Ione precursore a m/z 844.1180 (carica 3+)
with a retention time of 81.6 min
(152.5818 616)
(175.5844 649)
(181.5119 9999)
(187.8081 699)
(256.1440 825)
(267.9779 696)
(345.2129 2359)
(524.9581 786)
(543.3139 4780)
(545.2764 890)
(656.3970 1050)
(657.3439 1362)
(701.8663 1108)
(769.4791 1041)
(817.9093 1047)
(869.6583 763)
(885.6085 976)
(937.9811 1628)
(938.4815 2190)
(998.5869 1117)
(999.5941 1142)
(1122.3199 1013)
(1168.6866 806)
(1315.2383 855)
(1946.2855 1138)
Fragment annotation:
y3 345.2129
y5 543.3139
y6 656.3970
y7 769.4791
y9 998.5869
y9 iso1 999.5941
Interpretation: EPVIAATLDVYSAAMTQLLPTPTK 60%
Precursor neutral mass: 2529.332 Da

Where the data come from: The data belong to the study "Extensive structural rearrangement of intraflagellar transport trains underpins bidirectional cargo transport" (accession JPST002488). The sample was sourced from Chlamydomonas reinhardtii. Digestion enzyme: trypsin. The instrument was Orbitrap Eclipse.